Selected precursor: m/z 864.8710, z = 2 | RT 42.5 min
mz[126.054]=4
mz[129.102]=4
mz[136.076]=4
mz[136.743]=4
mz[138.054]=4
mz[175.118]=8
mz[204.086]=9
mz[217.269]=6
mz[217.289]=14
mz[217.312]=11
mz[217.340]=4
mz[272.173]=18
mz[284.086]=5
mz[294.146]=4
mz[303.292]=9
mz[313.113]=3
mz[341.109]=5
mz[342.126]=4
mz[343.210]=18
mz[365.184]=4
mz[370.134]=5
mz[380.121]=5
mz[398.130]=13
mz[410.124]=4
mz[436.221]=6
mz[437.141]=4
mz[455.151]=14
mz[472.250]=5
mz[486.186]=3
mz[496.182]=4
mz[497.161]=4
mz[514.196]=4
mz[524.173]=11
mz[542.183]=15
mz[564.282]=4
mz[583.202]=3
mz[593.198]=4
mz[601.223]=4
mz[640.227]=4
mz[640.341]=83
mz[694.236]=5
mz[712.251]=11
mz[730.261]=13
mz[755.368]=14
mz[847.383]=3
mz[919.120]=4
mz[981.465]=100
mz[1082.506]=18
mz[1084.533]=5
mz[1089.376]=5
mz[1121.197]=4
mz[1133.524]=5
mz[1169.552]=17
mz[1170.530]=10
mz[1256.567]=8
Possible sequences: {"EDGGGGSSTPEDPAEAPR": "99%"}
Molecular formula: C68H105N21O32; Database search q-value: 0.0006; Taxon: Homo sapiens; Cleavage: one end was not made by the enzyme
Fragment matches:
| m/z | ion |
|---|---|
| 981.465 | y9 |
| 640.341 | y6 |
| 1082.506 | y10 |
| 343.210 | y3 |
| 272.173 | y2 |
| 1169.552 | y11 |
| 542.183 | b7-H2O |
| 755.368 | y7 |
| 455.151 | b6-H2O |
| 730.261 | b9-H2O |
| 398.130 | b5-H2O |
| 1256.567 | y12 |
| 175.118 | y1 |
| 284.086 | b3-H2O |
| 341.109 | b4-H2O |
| 472.250 | y4 |

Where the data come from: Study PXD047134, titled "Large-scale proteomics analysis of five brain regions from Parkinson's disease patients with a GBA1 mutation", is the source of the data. The sample material stems from Homo sapiens. Conditions of this sample: material: brain tissue; clinical group: idiopathic Parkinson's disease. Proteolysis was carried out with trypsin. The instrument was Q Exactive HF, and the fragmentation method was HCD.